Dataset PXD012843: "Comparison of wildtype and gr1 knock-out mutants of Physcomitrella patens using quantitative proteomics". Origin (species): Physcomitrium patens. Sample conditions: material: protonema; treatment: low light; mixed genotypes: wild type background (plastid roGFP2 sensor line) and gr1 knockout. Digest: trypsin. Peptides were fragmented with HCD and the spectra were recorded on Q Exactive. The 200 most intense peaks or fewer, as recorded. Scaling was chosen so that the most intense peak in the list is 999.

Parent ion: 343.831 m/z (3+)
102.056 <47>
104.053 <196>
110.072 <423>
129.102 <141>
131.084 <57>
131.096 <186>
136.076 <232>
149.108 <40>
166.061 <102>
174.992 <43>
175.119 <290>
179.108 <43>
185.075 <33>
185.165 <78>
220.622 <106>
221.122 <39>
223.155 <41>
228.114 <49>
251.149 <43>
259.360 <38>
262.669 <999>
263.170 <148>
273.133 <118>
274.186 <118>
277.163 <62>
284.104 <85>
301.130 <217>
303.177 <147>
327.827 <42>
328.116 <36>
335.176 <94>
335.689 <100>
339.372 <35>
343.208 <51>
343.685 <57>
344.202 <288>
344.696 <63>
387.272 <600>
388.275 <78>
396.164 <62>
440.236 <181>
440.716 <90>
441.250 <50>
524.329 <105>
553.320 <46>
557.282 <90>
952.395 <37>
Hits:
#1 MEDTLHQR	95%
Formula: C41H68N14O15S
Share of listed intensity explained: 26%
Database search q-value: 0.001
Taxon: Physcomitrium patens
Measured neutral mass: 1028.471 Da
Order not shown by the fragments: M1-T4
Interpreted peaks: 102.06 -> immonium E, 104.05 -> immonium M, 110.07 -> immonium H, 175.12 -> y1, 220.62 -> y3^2, 221.12 -> y3^2 iso1, 277.16 -> y4^2, 303.18 -> y2, 440.24 -> y3, 440.72 -> y7-H2O^2, 553.32 -> y4